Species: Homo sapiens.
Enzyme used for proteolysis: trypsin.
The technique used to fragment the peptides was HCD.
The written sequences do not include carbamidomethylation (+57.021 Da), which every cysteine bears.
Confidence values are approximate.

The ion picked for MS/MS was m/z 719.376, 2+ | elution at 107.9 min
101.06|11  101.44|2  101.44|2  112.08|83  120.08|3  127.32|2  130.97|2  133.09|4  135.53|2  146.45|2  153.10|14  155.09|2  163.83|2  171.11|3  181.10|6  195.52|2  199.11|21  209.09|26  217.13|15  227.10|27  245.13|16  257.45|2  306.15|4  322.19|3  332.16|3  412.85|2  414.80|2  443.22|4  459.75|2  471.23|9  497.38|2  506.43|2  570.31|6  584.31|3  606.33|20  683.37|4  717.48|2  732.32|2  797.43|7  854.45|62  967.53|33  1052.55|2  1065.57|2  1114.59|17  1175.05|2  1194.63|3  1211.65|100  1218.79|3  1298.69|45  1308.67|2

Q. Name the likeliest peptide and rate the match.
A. [Acetyl]-PSPFIGNLTFFR
Probability correct: 0.99

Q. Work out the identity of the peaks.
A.
322.19: y2
570.31: y4
797.43: y6
854.45: y7
967.53: y8
1114.59: y9
1211.65: y10
606.33: y10 2+
1298.69: y11
227.10: b2
471.23: b4
584.31: b5
1194.63: y10-NH3
209.09: b2-H2O
306.15: b3-H2O
112.08: a1
199.11: a2
443.22: a4
171.11: int(IG)
217.13: int(PF-CO)
245.13: int(PF)
332.16: int(SPF)
120.08: Imm-F

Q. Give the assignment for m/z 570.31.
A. The signal at m/z 570.31 is annotated y4: the last 4 residues (TFFR), charge 1+.

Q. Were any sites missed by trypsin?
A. It has none.

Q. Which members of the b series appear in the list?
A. b2, b4 and b5.